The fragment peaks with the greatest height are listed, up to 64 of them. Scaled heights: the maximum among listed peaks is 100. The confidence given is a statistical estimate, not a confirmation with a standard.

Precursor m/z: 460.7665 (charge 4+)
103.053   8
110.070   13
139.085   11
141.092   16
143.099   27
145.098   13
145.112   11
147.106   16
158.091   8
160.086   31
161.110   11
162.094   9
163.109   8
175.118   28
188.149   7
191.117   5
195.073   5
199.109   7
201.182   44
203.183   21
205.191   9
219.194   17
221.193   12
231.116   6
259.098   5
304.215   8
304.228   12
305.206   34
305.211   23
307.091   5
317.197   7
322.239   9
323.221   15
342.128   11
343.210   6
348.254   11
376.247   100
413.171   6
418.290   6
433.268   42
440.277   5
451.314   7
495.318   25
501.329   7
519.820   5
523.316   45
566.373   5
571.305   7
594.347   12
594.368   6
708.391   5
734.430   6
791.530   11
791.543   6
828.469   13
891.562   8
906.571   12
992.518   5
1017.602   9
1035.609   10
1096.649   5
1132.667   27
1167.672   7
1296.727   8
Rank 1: (itraq8)-AFANPEDALK(itraq8)R
Certainty: 99%
Modified residues: an iTRAQ 8-plex tag on the N-terminus and an iTRAQ 8-plex tag on K10 | Calculated monoisotopic mass: 1839.0464 Da | Explained intensity: 38% | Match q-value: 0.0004 | Source protein: Prostaglandin E synthase (Ptges, Q9JM51) | Protein's organism: Mus musculus | Neutral mass: 1839.037 Da
Peak labels: 158.091 y1-NH3; 175.118 y1; 304.215 y2 2+; 305.211 cleaved tag; 342.128 internal-PED; 348.254 a1; 376.247 b1; 495.318 a2; 523.316 b2; 594.347 b3; 708.391 b4; 791.543 y4; 906.571 y5; 1017.602 y6-H2O; 1035.609 y6; 1132.667 y7

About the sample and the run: Species: Mus musculus. Experimental condition: material: cultured fibroblast cells; time: 24 h treatment; medium: DMEM with 10% fetal bovine serum; mixed in run: normal NIH-3T3 and Ras-transformed NIH-3T3 cells treated with vehicle (DMSO), geldanamycin, PU-H71 or pochoxime A. The digestion used trypsin. Which instrument? TripleTOF 5600.